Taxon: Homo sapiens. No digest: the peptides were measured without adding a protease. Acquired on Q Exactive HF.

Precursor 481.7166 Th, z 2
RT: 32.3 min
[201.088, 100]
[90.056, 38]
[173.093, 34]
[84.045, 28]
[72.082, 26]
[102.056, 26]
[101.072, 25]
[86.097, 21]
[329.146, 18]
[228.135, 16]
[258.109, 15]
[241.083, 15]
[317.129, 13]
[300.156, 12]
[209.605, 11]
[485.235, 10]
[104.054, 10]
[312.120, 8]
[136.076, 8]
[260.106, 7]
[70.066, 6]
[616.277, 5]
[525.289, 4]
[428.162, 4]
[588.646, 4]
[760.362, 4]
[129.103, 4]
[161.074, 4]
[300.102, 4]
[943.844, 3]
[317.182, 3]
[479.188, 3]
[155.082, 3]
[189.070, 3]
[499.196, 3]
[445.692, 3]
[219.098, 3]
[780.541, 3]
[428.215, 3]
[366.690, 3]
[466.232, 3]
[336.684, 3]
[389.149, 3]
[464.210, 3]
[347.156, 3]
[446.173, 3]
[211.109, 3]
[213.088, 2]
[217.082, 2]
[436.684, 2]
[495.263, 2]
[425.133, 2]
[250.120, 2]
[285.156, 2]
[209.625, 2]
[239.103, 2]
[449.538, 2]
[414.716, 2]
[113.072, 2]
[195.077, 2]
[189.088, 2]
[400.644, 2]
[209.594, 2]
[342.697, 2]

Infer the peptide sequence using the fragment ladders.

Since the precursor at m/z 481.7166 has charge 2+, its neutral mass is 961.419 Da.

In the y series, reading runs from the C-terminus and begins at water plus a proton (19.018):
y1 90.056: +71.038 = A
y2 219.098: +129.042 = E
y3 347.156: +128.058 = Q
Remaining mass between the last y ion and MH+: 615.27 = a stretch of undetermined residues

b ladder as read from the N-terminus, with a proton (1.007) as the base:
b2 201.088: +200.081 = maybe A + E, or C + P; order not shown
b3 300.156: +99.068 = V
b4 428.215: +128.059 = Q
b5 485.235: +57.020 = G
b6 616.277: +131.042 = M
Beyond the last b ion, up to the whole peptide (MH+, less water): 328.14 = a stretch of undetermined residues

Combined: [200.081 Da]VQGMQEA. These steps give only the mass of each gap.

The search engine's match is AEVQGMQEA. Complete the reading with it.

The gap of 200.081 is AE, calculated 200.080.
Peptide mass: 961.417 Da (calculated).

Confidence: confident, 99%
Fragment annotation: {"72.08": "immonium V", "84.05": "immonium E-H2O", "90.06": "y1", "101.07": "immonium Q", "102.06": "immonium E", "104.05": "immonium M", "161.07": "internal GM-CO", "173.09": "a2", "189.07": "internal GM", "201.09": "b2", "219.10": "y2", "228.14": "internal VQ", "258.11": "internal QE", "260.11": "internal MQ", "285.16": "internal VQG", "300.16": "b3", "317.13": "internal QGM", "329.15": "y3-H2O", "347.16": "y3", "389.15": "internal MQE", "428.22": "b4", "446.17": "internal GMQE", "485.24": "b5", "616.28": "b6"}